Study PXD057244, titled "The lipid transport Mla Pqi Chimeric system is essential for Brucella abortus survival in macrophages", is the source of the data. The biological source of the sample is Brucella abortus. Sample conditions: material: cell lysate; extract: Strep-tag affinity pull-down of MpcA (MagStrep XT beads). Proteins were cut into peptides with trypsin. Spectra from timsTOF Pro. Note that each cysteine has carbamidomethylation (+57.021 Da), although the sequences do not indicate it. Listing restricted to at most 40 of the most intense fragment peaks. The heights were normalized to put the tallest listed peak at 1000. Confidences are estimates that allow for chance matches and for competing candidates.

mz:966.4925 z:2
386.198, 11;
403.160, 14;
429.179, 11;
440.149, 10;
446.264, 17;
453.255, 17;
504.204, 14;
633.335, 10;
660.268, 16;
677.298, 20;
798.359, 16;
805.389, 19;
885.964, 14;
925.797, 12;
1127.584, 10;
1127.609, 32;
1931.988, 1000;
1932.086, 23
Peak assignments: 446.264: y4; 1127.609: y11; 677.298: b7; 805.389: b8 +K; 660.268: b7-NH3; 1931.988: prec
Top hit: YGAAGQEKPGLLDADGTIR
P(correct): 60%
Neutral mass: 1930.970 Da